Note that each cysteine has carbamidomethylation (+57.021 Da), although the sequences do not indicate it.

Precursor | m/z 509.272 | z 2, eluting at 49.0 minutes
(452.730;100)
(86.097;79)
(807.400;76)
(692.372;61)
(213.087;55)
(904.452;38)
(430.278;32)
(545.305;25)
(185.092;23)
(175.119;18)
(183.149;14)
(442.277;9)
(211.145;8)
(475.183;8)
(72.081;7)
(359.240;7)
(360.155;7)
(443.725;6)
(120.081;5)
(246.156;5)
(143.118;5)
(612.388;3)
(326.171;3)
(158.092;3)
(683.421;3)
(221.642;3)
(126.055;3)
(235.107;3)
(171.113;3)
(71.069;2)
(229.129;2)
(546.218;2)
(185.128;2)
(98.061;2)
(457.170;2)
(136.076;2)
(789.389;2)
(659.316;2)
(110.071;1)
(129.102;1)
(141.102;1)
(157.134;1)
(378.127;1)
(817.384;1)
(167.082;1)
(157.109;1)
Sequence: IPDFDALAR (very strong)
Modified residues: none
Chemical formula: C46H72N12O14
Calculated mass: 1016.5291 Da
Matched intensity: 91%
Species: Frankia alni
Measured neutral mass: 1016.529 Da
Explained peaks:
(452.730;100) (y8++)
(86.097;79) (imm L/I)
(807.400;76) (y7)
(692.372;61) (y6)
(213.087;55) (PD internal)
(904.452;38) (y8)
(430.278;32) (y4)
(545.305;25) (y5)
(185.092;23) (PD-CO internal)
(175.119;18) (y1)
(183.149;14) (a2)
(442.277;9) (none)
(211.145;8) (b2)
(475.183;8) (PDFD internal)
(72.081;7) (none)
(359.240;7) (y3)
(360.155;7) (PDF internal)
(443.725;6) (y8-H2O++)
(120.081;5) (imm F)
(246.156;5) (y2)
(143.118;5) (none)
(612.388;3) (none)
(326.171;3) (b3)
(158.092;3) (y1-NH3)
(683.421;3) (none)
(221.642;3) (none)
(126.055;3) (none)
(235.107;3) (none)
(171.113;3) (none)
(71.069;2) (none)
(229.129;2) (y2-NH3)
(546.218;2) (PDFDA internal)
(185.128;2) (AL internal)
(98.061;2) (none)
(457.170;2) (none)
(136.076;2) (none)
(789.389;2) (y7-H2O)
(659.316;2) (none)
(110.071;1) (none)
(129.102;1) (none)
(141.102;1) (none)
(157.134;1) (AL-CO internal)
(378.127;1) (DFD internal)
(817.384;1) (none)
(167.082;1) (none)
(157.109;1) (y1-H2O)

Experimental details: The biological source of the sample is Frankia alni ACN14a. Sample conditions: strain: ACN14a. The digesting enzyme was trypsin. Instrument | Q Exactive.